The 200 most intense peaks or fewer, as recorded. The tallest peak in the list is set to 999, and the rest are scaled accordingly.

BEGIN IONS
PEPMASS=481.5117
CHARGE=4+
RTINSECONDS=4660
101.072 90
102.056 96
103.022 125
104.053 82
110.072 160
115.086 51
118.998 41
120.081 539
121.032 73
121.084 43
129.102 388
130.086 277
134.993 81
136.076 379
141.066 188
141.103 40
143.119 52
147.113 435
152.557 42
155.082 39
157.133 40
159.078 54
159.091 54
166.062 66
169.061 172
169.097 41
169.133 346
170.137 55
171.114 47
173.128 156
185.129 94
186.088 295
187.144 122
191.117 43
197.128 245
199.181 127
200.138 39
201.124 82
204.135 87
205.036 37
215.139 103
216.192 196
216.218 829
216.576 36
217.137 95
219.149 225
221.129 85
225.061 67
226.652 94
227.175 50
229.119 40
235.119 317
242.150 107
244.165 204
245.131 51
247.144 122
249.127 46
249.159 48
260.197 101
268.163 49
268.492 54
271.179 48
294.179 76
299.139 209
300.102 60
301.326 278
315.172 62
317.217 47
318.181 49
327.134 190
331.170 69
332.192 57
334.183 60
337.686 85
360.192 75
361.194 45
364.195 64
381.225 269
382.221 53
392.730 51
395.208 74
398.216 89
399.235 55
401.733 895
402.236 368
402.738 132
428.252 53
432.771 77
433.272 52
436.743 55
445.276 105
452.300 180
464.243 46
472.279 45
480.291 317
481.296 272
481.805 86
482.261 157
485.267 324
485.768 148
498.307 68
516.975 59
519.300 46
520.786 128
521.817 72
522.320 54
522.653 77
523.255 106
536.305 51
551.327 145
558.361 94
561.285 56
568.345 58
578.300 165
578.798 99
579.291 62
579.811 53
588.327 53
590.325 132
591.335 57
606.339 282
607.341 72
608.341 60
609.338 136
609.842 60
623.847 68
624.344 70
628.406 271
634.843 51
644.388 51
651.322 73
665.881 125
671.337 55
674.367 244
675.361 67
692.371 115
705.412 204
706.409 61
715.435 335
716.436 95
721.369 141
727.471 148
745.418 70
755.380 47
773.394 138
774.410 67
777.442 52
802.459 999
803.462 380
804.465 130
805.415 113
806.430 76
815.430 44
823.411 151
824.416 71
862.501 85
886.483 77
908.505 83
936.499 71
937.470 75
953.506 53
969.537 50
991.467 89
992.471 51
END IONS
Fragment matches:
M immonium 104.053
F immonium 120.081
F immonium M+1 121.084
y_1-H2O 129.102
y_1-NH3 130.086
y_1 147.113
b_2-NH3 169.061
b_2 186.088
b_3-NH3 300.102
y_7-H2O++ 392.730
y_7++ 401.733
y_7++ M+1 402.236
y_7++ M+2 402.738
y_14+++ 536.305
y_5-H2O 588.327
y_5 606.339
y_5 M+1 607.341
y_6 705.412
y_6 M+1 706.409
y_7 802.459
y_7 M+1 803.462
y_7 M+2 804.465
b_9-NH3 991.467
b_9-NH3 M+1 992.471
Top candidate: ANMLRTFSSIPVSRICK
Conf.: 0.90
Molecular formula: C83H143N25O23S2
Calculated mass: 1922.0230 Da
Mass error: -2.8 ppm
Bonds covered: 6 of 16
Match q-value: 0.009
From protein: Cytoplasmic dynein 1 heavy chain 1 (Dync1h1, Q9JHU4)
Precursor neutral mass: 1922.018 Da
Order not fixed by the main ion series: A1-N2, L4-I10, S13-C16

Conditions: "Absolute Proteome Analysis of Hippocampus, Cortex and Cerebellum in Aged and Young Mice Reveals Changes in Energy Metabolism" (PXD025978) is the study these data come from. Organism of origin: Mus musculus. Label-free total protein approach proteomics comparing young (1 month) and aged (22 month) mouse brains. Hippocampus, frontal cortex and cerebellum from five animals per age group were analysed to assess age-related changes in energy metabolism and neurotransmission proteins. Sample details: strain: C57BL/10J; extract: SDS lysate, MED FASP LysC and trypsin digest. Proteins were subjected to digestion with trypsin. Instrument: Q Exactive HF, HCD.